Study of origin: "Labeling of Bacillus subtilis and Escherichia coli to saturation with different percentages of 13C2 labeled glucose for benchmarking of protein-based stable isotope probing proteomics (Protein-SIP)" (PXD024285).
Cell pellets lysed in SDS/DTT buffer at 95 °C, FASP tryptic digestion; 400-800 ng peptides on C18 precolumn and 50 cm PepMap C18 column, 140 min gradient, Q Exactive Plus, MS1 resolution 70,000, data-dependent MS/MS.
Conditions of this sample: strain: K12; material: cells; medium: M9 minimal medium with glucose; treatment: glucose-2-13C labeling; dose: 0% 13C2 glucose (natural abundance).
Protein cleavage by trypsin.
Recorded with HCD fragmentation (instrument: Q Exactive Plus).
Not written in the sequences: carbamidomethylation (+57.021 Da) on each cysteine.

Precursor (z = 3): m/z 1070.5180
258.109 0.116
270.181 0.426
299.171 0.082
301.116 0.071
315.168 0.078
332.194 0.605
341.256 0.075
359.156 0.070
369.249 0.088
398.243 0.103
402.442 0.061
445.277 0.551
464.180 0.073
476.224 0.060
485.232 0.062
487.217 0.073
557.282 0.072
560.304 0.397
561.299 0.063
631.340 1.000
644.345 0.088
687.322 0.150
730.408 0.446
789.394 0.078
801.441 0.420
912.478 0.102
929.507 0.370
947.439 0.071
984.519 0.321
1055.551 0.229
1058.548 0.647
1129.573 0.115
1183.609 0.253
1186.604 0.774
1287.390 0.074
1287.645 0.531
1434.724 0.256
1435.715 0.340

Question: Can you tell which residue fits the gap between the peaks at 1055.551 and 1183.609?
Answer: The gap comes to 128.058. The residue that fits is glutamine (Q), residue mass 128.059.

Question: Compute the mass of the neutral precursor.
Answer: 3208.532 Da, calculated as (m/z − 1.00728) × 3.

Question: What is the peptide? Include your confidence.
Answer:
- VAVVGAM(+15.99)SGPVAQYGDQEFTGAEQAVADINAK 0.99

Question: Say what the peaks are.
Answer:
332.194 y3
445.277 y4
560.304 y5
631.340 y6
730.408 y7
801.441 y8
929.507 y9
1058.548 y10
1129.573 y11
1186.604 y12
1287.645 y13
1434.724 y14
270.181 b3
369.249 b4
644.345 b7
984.519 b11
1055.551 b12
1183.609 b13
315.168 y3-NH3
912.478 y9-NH3
341.256 a4
258.109 internal QE
299.171 internal VAQ
301.116 internal GDQ
359.156 internal TGAE
464.180 internal QYGD
1435.715 y14 iso1